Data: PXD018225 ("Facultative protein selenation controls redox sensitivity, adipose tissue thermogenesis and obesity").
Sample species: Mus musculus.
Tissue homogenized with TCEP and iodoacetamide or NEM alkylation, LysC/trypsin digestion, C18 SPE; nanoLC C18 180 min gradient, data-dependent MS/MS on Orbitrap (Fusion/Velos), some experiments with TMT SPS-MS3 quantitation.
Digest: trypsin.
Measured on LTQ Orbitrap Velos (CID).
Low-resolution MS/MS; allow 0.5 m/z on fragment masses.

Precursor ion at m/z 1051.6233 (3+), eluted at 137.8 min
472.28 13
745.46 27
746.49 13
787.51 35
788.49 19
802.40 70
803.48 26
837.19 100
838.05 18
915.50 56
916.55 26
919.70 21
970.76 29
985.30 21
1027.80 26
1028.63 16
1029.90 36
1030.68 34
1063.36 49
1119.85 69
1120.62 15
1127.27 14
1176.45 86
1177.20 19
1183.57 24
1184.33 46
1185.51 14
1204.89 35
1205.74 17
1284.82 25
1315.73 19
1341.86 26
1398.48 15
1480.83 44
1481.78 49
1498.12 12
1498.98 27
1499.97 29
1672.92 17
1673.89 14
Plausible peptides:
  [+229.1629]-EILSDINGIMK[+229.1629]PGLNAILGPTGGGK[+229.1629] | confident, 99%
Calculated mass: 3151.8247 Da | Precursor mass error: +7.4 ppm | Matched intensity: 75% | Bond coverage: 13 of 24 | Protein match: Broad substrate specificity ATP-binding cassette transporter ABCG2 (Abcg2, Q7TMS5) | Organism: Mus musculus | Measured neutral mass: 3151.848 Da | Order taken from the database: E1-I2, S4-D5, N7-I9, P12-L14, P20-K25
Identified fragments:
472.28 → b2
745.46 → y6
746.49 → y6 iso1
787.51 → b5
788.49 → b5 iso1
802.40 → y7
803.48 → y7 iso1
837.19 → b11²⁺
915.50 → y8
916.55 → y8 iso1
919.70 → y15²⁺
970.76 → b14²⁺
985.30 → y16²⁺
1027.80 → b15²⁺
1028.63 → y9
1063.36 → b16²⁺
1119.85 → b17²⁺
1127.27 → y19²⁺
1176.45 → b18²⁺
1183.57 → y20²⁺
1204.89 → b19²⁺
1284.82 → y22²⁺
1315.73 → b10
1480.83 → y14
1481.78 → y14 iso1
1672.92 → b11
1673.89 → b11 iso1